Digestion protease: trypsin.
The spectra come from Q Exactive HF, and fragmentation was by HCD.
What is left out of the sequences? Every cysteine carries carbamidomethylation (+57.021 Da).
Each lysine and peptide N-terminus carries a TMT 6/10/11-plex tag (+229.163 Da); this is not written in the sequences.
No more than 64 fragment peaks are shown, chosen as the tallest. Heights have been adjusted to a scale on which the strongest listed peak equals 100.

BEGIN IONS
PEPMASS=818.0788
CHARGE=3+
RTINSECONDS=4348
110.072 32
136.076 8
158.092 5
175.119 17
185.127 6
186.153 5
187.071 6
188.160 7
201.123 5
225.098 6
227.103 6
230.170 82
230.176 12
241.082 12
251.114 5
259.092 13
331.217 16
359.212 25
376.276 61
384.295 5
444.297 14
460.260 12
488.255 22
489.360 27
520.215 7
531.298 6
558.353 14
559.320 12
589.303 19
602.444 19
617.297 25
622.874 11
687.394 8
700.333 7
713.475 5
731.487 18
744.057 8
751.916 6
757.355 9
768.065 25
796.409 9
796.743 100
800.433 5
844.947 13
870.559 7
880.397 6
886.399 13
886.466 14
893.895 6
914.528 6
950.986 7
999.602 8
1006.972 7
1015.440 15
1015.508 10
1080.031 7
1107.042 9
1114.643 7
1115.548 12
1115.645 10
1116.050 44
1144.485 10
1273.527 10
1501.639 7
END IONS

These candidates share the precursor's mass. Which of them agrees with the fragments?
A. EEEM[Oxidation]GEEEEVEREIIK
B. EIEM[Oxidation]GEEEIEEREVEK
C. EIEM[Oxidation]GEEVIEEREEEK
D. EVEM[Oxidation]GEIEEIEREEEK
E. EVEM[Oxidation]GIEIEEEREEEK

The answer is A, EEEM[Oxidation]GEEEEVEREIIK. b and y ions matched: 13 for A, 2 for B, 4 for C, 3 for D and 4 for E.

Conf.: 0.99
Fragment matches: 376.28 y(1), 489.36 y(2), 602.44 y(3), 731.49 y(4), 444.30 y(5)++, 558.35 y(7)++, 622.87 y(8)++, 687.39 y(9)++, 751.92 y(10)++, 844.95 y(12)++, 359.21 b(1), 488.26 b(2), 617.30 b(3), 713.48 y(4)-H2O, 870.56 y(5)-NH3, 999.60 y(6)-NH3, 700.33 b(4)-CH4SO, 757.36 b(5)-CH4SO, 886.40 b(6)-CH4SO, 1015.44 b(7)-CH4SO, 1144.49 b(8)-CH4SO, 1273.53 b(9)-CH4SO, 1501.64 b(11)-CH4SO, 331.22 a(1), 460.26 a(2), 589.30 a(3), 796.74 precursor-CH4SO+++, 230.17 cleaved tag